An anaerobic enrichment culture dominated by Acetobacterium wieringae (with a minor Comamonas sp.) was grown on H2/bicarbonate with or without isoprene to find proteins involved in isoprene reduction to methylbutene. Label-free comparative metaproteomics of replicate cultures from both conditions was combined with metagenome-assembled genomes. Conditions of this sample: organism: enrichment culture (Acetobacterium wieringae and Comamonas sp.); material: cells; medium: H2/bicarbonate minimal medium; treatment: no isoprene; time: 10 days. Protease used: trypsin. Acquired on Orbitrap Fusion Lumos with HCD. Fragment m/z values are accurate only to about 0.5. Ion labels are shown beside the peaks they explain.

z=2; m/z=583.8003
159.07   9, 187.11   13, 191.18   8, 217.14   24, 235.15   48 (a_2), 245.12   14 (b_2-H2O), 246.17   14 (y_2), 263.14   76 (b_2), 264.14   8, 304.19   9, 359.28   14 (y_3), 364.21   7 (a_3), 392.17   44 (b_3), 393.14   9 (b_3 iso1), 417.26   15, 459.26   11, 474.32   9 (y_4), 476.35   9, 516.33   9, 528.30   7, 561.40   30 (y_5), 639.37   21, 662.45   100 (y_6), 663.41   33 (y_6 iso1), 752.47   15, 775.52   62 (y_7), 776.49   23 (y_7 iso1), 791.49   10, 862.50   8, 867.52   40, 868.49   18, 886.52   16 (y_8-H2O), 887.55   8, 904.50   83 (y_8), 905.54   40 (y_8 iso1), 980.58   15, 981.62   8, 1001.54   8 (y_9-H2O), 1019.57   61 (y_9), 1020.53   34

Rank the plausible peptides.
FDELTSDLVK
Estimated probability: 99%

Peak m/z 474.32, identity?
m/z 474.32 = y_4; the last 4 residues (DLVK), charge 1+.

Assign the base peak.
That peak, m/z 662.45, is y_6: the last 6 residues (TSDLVK), charge 1+.

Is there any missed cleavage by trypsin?
Zero missed sites.

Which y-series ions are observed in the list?
y2, y3, y4, y5, y6, y7, y8 and y9.